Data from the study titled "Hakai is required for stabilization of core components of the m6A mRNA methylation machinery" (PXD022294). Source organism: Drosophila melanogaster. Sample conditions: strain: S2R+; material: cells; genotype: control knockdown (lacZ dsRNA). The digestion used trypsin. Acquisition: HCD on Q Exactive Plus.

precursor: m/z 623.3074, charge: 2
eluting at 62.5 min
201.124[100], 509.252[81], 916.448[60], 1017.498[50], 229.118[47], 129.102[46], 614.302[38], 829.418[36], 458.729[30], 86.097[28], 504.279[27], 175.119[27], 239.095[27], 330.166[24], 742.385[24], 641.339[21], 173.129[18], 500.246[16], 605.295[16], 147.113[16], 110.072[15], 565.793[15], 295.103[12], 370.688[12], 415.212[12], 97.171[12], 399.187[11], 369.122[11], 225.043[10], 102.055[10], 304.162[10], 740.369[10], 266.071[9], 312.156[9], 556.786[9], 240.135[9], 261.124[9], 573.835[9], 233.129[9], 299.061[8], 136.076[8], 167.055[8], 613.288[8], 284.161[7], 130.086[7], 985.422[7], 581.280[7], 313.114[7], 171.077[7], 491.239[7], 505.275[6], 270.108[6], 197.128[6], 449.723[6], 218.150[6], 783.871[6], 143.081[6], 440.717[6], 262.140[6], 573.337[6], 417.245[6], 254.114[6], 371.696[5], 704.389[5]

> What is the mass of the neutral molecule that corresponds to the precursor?
Computed: 1244.600 Da. Method: (m/z − 1.00728) × 2.

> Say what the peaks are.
{"y1 +R": 175.119, "y2 +E": 304.162, "y3 +L": 417.245, "y4 +S": 504.279, "y5 +H": 641.339, "y6 +T": 742.385, "y6(2+)": 371.696, "y7 +S": 829.418, "y7(2+)": 415.212, "y8 +S": 916.448, "y8(2+)": 458.729, "y9 +T": 1017.498, "y9(2+)": 509.252, "y10(2+) +L": 565.793, "b2 +DL": 229.118, "b3 +T": 330.166, "y8-H2O(2+)": 449.723, "y9-H2O(2+)": 500.246, "y10-H2O(2+)": 556.786, "b3-H2O": 312.156, "b4-H2O": 399.187, "a2": 201.124, "prec-H2O(2+)": 614.302, "imm. L/I": 86.097, "imm. E": 102.055, "imm. H": 110.072}

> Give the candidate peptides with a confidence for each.
- DLTSSTHSLER: confident